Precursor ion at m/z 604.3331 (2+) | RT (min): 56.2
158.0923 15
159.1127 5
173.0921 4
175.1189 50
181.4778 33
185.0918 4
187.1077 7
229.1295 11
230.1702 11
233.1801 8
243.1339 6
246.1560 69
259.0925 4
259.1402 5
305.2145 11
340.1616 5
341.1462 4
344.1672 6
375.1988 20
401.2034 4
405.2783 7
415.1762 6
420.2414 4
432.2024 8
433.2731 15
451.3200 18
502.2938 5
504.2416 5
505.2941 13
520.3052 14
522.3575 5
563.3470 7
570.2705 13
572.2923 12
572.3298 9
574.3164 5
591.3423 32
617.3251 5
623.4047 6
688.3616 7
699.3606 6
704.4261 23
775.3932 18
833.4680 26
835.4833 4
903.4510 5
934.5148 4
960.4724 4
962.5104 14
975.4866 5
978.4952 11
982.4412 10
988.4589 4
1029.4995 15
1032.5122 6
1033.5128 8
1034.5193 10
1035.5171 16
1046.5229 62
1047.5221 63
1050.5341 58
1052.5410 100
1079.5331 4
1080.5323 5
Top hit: (+304.21)-QSALEEAR
Estimated probability: 99%
Elemental formula: C44[13C]7H87N13[15N]2O18
Monoisotopic mass: 1206.6529 Da
Precursor error: -1.0 ppm
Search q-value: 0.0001
From protein: SPARC-related modular calcium-binding protein 1 (Smoc1, Q8BLY1)
Protein positions: 242-249
Species: Mus musculus
Neutral mass: 1206.652 Da
Ions assigned:
158.0923 15 y1-NH3
159.1127 5 unassigned
173.0921 4 unassigned
175.1189 50 y1
181.4778 33 unassigned
185.0918 4 unassigned
187.1077 7 unassigned
229.1295 11 y2-NH3
230.1702 11 unassigned
233.1801 8 unassigned
243.1339 6 unassigned
246.1560 69 y2
259.0925 4 unassigned
259.1402 5 unassigned
305.2145 11 whole tag
340.1616 5 unassigned
341.1462 4 unassigned
344.1672 6 unassigned
375.1988 20 y3
401.2034 4 int. SALE
405.2783 7 a1
415.1762 6 unassigned
420.2414 4 unassigned
432.2024 8 unassigned
433.2731 15 b1
451.3200 18 unassigned
502.2938 5 b2-H2O
504.2416 5 y4
505.2941 13 unassigned
520.3052 14 b2
522.3575 5 unassigned
563.3470 7 a3
570.2705 13 unassigned
572.2923 12 unassigned
572.3298 9 unassigned
574.3164 5 b3-NH3
591.3423 32 b3
617.3251 5 y5
623.4047 6 unassigned
688.3616 7 y6
699.3606 6 unassigned
704.4261 23 b4
775.3932 18 y7
833.4680 26 b5
835.4833 4 unassigned
903.4510 5 unassigned
934.5148 4 a6
960.4724 4 unassigned
962.5104 14 b6
975.4866 5 unassigned
978.4952 11 unassigned
982.4412 10 unassigned
988.4589 4 unassigned
1029.4995 15 unassigned
1032.5122 6 unassigned
1033.5128 8 unassigned
1034.5193 10 unassigned
1035.5171 16 unassigned
1046.5229 62 unassigned
1047.5221 63 unassigned
1050.5341 58 unassigned
1052.5410 100 unassigned
1079.5331 4 unassigned
1080.5323 5 unassigned

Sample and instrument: Species in the dataset: Homo sapiens and Mus musculus. Peptides were generated by digestion with trypsin. The measurements used Orbitrap Eclipse as the mass spectrometer and HCD for fragmentation.